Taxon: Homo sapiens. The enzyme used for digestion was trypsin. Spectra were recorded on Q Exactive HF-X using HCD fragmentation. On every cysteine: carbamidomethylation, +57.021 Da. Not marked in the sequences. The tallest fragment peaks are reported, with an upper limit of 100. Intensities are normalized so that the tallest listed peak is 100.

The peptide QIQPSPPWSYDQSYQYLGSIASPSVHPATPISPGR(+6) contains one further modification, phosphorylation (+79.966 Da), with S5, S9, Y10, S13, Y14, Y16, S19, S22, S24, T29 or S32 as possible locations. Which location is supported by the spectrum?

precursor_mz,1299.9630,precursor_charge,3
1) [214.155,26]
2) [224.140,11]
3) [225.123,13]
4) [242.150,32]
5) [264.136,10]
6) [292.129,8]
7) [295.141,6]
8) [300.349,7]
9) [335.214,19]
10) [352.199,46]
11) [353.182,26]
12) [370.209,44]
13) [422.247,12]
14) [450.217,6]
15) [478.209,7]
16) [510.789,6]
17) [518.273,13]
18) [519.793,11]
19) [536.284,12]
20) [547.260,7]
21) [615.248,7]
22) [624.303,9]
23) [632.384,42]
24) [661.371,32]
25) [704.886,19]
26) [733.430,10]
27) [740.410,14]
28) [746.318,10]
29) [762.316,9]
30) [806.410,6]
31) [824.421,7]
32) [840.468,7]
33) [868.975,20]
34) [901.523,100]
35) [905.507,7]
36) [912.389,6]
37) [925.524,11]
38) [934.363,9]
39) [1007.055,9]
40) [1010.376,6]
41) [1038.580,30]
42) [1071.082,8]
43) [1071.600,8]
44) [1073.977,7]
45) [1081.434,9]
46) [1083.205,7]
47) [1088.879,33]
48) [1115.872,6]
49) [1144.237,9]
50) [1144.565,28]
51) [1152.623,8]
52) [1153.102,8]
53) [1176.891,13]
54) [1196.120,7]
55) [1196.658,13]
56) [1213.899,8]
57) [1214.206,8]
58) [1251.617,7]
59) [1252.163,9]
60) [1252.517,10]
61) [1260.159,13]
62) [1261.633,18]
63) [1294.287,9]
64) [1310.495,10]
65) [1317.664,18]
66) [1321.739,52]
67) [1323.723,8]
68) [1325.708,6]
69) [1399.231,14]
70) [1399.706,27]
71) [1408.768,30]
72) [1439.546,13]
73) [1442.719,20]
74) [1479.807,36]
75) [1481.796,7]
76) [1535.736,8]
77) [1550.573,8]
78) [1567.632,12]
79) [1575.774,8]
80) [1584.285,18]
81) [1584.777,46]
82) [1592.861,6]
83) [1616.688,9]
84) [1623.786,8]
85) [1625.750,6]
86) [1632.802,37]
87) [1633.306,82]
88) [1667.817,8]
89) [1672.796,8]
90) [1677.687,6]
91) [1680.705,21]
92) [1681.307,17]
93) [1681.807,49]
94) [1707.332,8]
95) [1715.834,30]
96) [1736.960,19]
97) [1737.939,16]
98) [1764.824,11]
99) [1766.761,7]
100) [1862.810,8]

The modification resides on S5; written in full, QIQPS(ph)PPWSYDQSYQYLGSIASPSVHPATPISPGR(+6). Looking at y27(2+) at 1442.719, y29(2+) at 1584.285 and y30(2+) at 1632.802, the match is with S5, not with S9. Localization to S5 is in line with y27(2+) at 1442.719, y29(2+) at 1584.285 and y30(2+) at 1632.802; localization to Y10 is not. For y27(2+) at 1442.719, y29(2+) at 1584.285 and y30(2+) at 1632.802, S5 gives a match and placement on S13 gives none.

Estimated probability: 99%
Peak identities:
| m/z | ion |
|---|---|
| 214.155 | a2 |
| 224.140 | b2-H2O |
| 225.123 | b2-NH3 |
| 242.150 | b2 |
| 264.136 | internal YQ-CO |
| 292.129 | internal YQ |
| 335.214 | y3 |
| 352.199 | b3-H2O |
| 353.182 | b3-NH3 |
| 370.209 | b3 |
| 422.247 | y4 |
| 510.789 | y10-H2O(2+) |
| 518.273 | internal PSVHP |
| 519.793 | y10(2+) |
| 536.284 | b5-H3PO4 |
| 632.384 | y6 |
| 661.371 | y13(2+) |
| 704.886 | y14(2+) |
| 733.430 | y7 |
| 740.410 | y15(2+) |
| 746.318 | internal PPWSYD |
| 840.468 | y17(2+) |
| 868.975 | y18(2+) |
| 901.523 | y9 |
| 925.524 | y19(2+) |
| 1007.055 | y20(2+) |
| 1038.580 | y10 |
| 1071.082 | y21(2+) |
| 1152.623 | y22(2+) |
| 1176.891 | y32(3+) |
| 1196.120 | y23(2+) |
| 1260.159 | y24(2+) |
| 1294.287 | precursor-NH3(3+) |
| 1317.664 | y25(2+) |
| 1321.739 | y13 |
| 1408.768 | y14 |
| 1442.719 | y27(2+) |
| 1479.807 | y15 |
| 1575.774 | y29-NH3(2+) |
| 1584.285 | y29(2+) |
| 1584.777 | b29-H3PO4(2+) |
| 1623.786 | y30-H2O(2+) |
| 1632.802 | y30(2+) |
| 1633.306 | b30-H3PO4(2+) |
| 1715.834 | y32-H3PO4(2+) |
| 1736.960 | y18 |
| 1764.824 | y32(2+) |